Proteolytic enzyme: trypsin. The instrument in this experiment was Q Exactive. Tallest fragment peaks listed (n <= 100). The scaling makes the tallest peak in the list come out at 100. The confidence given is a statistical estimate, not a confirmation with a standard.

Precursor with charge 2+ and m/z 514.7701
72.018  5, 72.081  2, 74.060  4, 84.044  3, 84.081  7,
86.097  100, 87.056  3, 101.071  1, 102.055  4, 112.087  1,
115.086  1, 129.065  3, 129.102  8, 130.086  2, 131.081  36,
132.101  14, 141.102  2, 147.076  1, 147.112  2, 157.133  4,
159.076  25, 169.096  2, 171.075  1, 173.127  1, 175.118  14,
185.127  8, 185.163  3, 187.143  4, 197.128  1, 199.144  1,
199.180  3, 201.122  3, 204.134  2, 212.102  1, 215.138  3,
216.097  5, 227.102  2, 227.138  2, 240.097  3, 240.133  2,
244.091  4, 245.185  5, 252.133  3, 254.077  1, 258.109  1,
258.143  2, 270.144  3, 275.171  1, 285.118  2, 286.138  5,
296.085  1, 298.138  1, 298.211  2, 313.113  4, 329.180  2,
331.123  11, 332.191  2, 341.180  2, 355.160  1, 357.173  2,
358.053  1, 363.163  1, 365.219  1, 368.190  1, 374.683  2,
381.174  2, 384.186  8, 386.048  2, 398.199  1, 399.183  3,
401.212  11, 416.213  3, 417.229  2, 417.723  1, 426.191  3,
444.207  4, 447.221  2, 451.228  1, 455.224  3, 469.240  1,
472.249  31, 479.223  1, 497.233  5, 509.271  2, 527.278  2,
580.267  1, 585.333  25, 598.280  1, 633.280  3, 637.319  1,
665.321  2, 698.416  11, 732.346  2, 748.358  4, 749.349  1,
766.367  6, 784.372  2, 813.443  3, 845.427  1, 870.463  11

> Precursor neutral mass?
First m/z − 1.00728, then × 2: 1027.526 Da.

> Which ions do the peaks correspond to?
immonium E-H2O = 84.044, immonium L/I = 86.097, internal AG-CO = 101.071, immonium E = 102.055, immonium R-NH3 = 112.087, internal AG = 129.065, a2 = 131.081, internal AP-CO = 141.102, internal IA-CO = 157.133, b2 = 159.076, internal AP = 169.096, y1 = 175.118, internal IA = 185.127, b3 = 216.097, internal PE = 227.102, internal AGD = 244.091, internal GDL = 286.138, internal APE = 298.138, internal LIA = 298.211, b4-H2O = 313.113, b4 = 331.123, internal AGDL = 357.173, y3-NH3 = 384.186, y3 = 401.212, a5 = 416.213, b5 = 444.207, y4-NH3 = 455.224, y4 = 472.249, y5 = 585.333, y6 = 698.416, y7 = 813.443, y8 = 870.463

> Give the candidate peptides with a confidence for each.
1. SAGDLIAPER, probability 99%